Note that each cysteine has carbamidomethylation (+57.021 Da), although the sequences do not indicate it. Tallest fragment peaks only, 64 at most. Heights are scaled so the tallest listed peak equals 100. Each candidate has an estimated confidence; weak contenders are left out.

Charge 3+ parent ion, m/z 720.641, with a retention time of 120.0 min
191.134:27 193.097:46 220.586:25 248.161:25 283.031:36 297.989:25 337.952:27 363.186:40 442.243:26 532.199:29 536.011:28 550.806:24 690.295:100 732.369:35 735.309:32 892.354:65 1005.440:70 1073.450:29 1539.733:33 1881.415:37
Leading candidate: GYFDEGMNQILSDPDDDTK (fairly high, 90%)
PTMs: none
Molecular formula: C91H134N22O37S
Monoisotopic mass: 2158.9001 Da
Matched intensity: 46%
Bonds covered: 5 of 18
From protein: Epiplakin 1 (EPPK1, A0A671YTV5)
Residues whose order the peaks leave open: G1-I10, S12-D13, P14-D16, T18-K19
Peak labels:
248.161,y(2)
363.186,y(3)
690.295,y(6)
892.354,y(8)
1005.440,y(9)
193.097,a(2)

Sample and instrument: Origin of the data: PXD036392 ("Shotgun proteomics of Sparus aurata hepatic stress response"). In terms of species, the sample is from Sparus aurata. The enzyme used for digestion was trypsin. Note that the instrument was Q Exactive.